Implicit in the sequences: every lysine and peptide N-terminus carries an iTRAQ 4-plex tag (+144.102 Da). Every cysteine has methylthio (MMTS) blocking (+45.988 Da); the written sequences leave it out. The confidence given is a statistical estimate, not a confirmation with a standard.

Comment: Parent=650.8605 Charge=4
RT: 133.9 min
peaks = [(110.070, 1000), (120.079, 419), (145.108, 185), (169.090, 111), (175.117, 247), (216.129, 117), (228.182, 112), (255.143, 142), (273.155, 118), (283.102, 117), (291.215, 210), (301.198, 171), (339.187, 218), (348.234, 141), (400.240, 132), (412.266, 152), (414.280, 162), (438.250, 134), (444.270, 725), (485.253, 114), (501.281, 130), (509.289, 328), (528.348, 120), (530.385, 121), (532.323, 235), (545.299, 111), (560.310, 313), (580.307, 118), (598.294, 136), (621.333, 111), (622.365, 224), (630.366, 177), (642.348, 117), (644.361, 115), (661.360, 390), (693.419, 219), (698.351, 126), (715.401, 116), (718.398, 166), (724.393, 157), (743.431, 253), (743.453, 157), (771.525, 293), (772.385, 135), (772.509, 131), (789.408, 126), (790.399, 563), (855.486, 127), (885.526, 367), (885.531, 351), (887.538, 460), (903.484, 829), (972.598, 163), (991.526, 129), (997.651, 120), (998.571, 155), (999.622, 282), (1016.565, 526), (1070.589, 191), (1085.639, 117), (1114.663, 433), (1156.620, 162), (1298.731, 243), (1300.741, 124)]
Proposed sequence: LKLEDINEGFHLLETGQSIR (prob. 99%)
Formula: C110[13C]6H190N30[15N]2O35; Precursor mass error: -3.2 ppm; Explained intensity: 50%; Cleavages seen: 13 of 19; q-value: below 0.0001; Protein: S-(hydroxymethyl)glutathione dehydrogenase (DN052_04160, A0A2W1K6C7); Location: 345-364; Species: Acidithiobacillus ferrooxidans; Neutral mass: 2599.413 Da; Order not shown by the fragments: L1-K2, L3-E4, I6-N7, G16-I19
Explained peaks: 110.070 -> imm(H); 120.079 -> imm(F); 145.108 -> cleaved tag; 175.117 -> y1; 444.270 -> b5^2; 530.385 -> b2; 560.310 -> y5; 622.365 -> b8^2; 642.348 -> b9-NH3^2; 661.360 -> y6; 715.401 -> b10-H2O^2; 724.393 -> b10^2; 772.385 -> y7-H2O; 772.509 -> b4; 790.399 -> y7; 887.538 -> b5; 903.484 -> y8; 998.571 -> y9-H2O; 1016.565 -> y9; 1114.663 -> b7; 1300.741 -> b9

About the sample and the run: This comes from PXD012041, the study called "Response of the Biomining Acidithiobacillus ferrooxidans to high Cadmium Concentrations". Species sampled: Acidithiobacillus ferrooxidans ATCC 53993. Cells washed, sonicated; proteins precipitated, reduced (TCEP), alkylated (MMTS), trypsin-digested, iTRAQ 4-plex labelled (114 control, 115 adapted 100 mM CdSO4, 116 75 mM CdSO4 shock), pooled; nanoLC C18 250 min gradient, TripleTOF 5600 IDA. Sample conditions: strain: ATCC 53993; material: cells; itraq mix: control (114), adapted to 100 mM CdSO4 (115), 60 min shock in 75 mM CdSO4 (116). The digesting enzyme was trypsin. Instrument: TripleTOF 5600.